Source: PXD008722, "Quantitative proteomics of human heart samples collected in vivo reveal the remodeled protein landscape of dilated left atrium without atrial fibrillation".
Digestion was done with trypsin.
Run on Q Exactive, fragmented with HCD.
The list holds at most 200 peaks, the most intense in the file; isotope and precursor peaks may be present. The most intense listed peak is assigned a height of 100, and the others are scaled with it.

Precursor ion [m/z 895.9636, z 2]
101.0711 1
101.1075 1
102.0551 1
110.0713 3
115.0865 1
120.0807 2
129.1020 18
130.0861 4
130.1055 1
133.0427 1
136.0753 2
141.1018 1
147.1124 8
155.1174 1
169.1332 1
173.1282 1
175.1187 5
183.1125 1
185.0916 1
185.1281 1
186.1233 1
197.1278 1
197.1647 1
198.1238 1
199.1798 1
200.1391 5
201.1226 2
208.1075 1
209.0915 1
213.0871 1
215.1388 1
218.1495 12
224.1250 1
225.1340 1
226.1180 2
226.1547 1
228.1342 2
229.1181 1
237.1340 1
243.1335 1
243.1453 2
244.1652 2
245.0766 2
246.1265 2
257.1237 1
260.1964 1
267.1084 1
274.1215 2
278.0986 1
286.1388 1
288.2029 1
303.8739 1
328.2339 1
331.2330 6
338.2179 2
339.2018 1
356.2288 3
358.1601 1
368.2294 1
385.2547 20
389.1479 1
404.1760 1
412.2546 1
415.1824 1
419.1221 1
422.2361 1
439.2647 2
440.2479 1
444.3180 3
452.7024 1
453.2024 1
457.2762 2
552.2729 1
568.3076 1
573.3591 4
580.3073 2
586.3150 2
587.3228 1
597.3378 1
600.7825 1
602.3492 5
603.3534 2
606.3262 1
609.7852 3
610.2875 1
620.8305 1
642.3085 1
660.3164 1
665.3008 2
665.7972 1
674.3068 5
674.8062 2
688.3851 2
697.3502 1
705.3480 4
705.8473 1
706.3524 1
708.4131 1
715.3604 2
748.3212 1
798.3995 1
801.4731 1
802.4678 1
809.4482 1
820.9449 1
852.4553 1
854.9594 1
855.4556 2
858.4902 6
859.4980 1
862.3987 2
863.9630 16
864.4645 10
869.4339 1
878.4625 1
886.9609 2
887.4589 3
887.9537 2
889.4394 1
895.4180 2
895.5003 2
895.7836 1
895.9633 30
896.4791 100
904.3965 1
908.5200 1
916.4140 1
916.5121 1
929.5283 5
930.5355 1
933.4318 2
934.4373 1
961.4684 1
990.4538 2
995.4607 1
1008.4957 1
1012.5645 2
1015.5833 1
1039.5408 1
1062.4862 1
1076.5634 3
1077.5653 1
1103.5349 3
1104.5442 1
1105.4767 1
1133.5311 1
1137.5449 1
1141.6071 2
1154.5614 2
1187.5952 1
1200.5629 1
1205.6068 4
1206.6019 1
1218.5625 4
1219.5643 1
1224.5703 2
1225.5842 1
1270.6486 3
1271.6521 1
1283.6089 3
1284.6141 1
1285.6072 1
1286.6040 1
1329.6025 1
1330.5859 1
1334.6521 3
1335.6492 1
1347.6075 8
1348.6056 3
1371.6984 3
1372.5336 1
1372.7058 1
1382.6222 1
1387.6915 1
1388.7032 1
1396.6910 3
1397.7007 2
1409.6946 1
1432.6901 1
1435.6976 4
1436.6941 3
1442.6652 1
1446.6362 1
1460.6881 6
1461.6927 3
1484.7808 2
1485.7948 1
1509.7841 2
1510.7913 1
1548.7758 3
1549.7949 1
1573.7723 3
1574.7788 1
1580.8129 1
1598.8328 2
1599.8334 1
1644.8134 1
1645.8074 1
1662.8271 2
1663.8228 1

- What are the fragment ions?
  147.1124 (y1) | 218.1495 (y2) | 331.2330 (y3) | 444.3180 (y4) | 573.3591 (y5) | 688.3851 (y6) | 801.4731 (y7) | 858.4902 (y8) | 929.5283 (y9) | 1076.5634 (y10) | 1205.6068 (y11) | 1334.6521 (y12) | 1435.6976 (y13) | 1548.7758 (y14) | 1662.8271 (y15) | 243.1453 (b2) | 356.2288 (b3) | 457.2762 (b4) | 586.3150 (b5) | 715.3604 (b6) | 862.3987 (b7) | 933.4318 (b8) | 990.4538 (b9) | 1103.5349 (b10) | 552.2729 (b10^2) | 1218.5625 (b11) | 609.7852 (b11^2) | 1347.6075 (b12) | 674.3068 (b12^2) | 1460.6881 (b13) | 1573.7723 (b14) | 1644.8134 (b15) | 129.1020 (y1-H2O) | 130.0861 (y1-NH3) | 200.1391 (y2-H2O) | 201.1226 (y2-NH3) | 1012.5645 (y10-CH4SO) | 1141.6071 (y11-CH4SO) | 1187.5952 (y11-H2O) | 1270.6486 (y12-CH4SO) | 1371.6984 (y13-CH4SO) | 1484.7808 (y14-CH4SO) | 1598.8328 (y15-CH4SO) | 225.1340 (b2-H2O) | 226.1180 (b2-NH3) | 338.2179 (b3-H2O) | 339.2018 (b3-NH3) | 439.2647 (b4-H2O) | 440.2479 (b4-NH3) | 568.3076 (b5-H2O) | 697.3502 (b6-H2O) | 798.3995 (b7-CH4SO) | 869.4339 (b8-CH4SO) | 916.4140 (b8-NH3) | 1039.5408 (b10-CH4SO) | 1154.5614 (b11-CH4SO) | 1200.5629 (b11-H2O) | 600.7825 (b11-H2O^2) | 1283.6089 (b12-CH4SO) | 1329.6025 (b12-H2O) | 1330.5859 (b12-NH3) | 665.3008 (b12-H2O^2) | 1396.6910 (b13-CH4SO) | 1509.7841 (b14-CH4SO) | 1580.8129 (b15-CH4SO) | 101.1075 (a1) | 328.2339 (a3) | 1432.6901 (a13) | 863.9630 (p-CH4SO^2) | 886.9609 (p-H2O^2) | 895.9633 (p^2) | 185.1281 (int. IA) | 197.1278 (int. LT-H2O) | 215.1388 (int. LT) | 228.1342 (int. NL) | 229.1181 (int. LD) | 243.1335 (int. EI) | 245.0766 (int. DE) | 286.1388 (int. GLD) | 358.1601 (int. LDE) | 415.1824 (int. GLDE) | 102.0551 (Imm-E) | 130.1055 (y1-H2O isotope) | 587.3228 (b5 isotope) | 610.2875 (b11^2 isotope) | 665.7972 (b12-H2O^2 isotope) | 674.8062 (b12^2 isotope) | 859.4980 (y8 isotope) | 864.4645 (p-CH4SO^2 isotope) | 887.4589 (p-H2O^2 isotope) | 887.9537 (p-H2O^2 2nd isotope) | 930.5355 (y9 isotope) | 934.4373 (b8 isotope) | 1077.5653 (y10 isotope) | 1104.5442 (b10 isotope) | 1206.6019 (y11 isotope) | 1219.5643 (b11 isotope) | 1271.6521 (y12-CH4SO isotope) | 1284.6141 (b12-CH4SO isotope) | 1285.6072 (b12-CH4SO 2nd isotope) | 1286.6040 (b12-CH4SO 3rd isotope) | 1335.6492 (y12 isotope) | 1348.6056 (b12 isotope) | 1372.7058 (y13-CH4SO isotope) | 1397.7007 (b13-CH4SO isotope) | 1436.6941 (y13 isotope) | 1461.6927 (b13 isotope) | 1485.7948 (y14-CH4SO isotope) | 1510.7913 (b14-CH4SO isotope) | 1574.7788 (b14 isotope) | 1599.8334 (y15-CH4SO isotope) | 1645.8074 (b15 isotope) | 1663.8228 (y15 isotope)

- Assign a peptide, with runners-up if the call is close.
  #1 KNLTEEM[+15.9949]AGLDEIIAK	0.99

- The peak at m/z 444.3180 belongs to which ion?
  The annotation at m/z 444.3180 is y4, which stands for the last 4 residues (IIAK), charge 1+.

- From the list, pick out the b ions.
  b2, b3, b4, b5, b6, b7, b8, b9, b10, b11, b12, b13, b14 and b15.

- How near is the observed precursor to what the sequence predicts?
  -0.3 ppm, based on a calculated m/z of 895.9639.